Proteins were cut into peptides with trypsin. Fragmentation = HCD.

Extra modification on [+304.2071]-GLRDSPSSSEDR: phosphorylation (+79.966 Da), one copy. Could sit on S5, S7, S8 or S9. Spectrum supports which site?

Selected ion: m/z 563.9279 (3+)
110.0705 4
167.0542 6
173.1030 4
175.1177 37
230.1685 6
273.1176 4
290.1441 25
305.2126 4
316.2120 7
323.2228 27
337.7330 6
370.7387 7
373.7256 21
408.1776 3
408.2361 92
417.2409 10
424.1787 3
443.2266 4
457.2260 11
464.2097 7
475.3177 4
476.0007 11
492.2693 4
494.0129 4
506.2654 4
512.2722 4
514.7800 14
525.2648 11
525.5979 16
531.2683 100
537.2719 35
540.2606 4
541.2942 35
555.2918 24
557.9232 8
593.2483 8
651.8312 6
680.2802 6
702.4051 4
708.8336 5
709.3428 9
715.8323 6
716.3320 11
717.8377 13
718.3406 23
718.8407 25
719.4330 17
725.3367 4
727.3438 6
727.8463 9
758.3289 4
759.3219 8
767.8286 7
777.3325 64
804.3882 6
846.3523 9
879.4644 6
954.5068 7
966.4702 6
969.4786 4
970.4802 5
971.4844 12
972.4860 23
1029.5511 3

So it is S5: [+304.2071]-GLRDS[+79.9663]PSSSEDR. S5 accounts for b_5 2+ at 457.2260, y_6 at 680.2802 and y_7 at 777.3325, which S7 cannot do. The observation of b_5 2+ at 457.2260, y_5 at 593.2483 and y_7 at 777.3325 is consistent with S5 and inconsistent with S8. What is seen for b_5 2+ at 457.2260, y_5 at 593.2483 and y_7 at 777.3325 fits S5 and does not fit S9.

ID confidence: confident, 99%
Peak assignments:
- 175.1177: y_1
- 273.1176: y_2-NH3
- 290.1441: y_2
- 305.2126: tag ion
- 316.2120: b_3 2+
- 373.7256: b_4 2+
- 408.2361: b_5-H3PO4 2+
- 457.2260: b_5 2+
- 475.3177: b_2
- 531.2683: prec-H3PO4 3+
- 540.2606: b_7-H2O 2+
- 557.9232: prec-H2O 3+
- 593.2483: y_5
- 651.8312: b_10-H3PO4 2+
- 680.2802: y_6
- 709.3428: b_11-H3PO4 2+
- 758.3289: b_11 2+
- 759.3219: y_7-H2O
- 777.3325: y_7
- 846.3523: y_8-H3PO4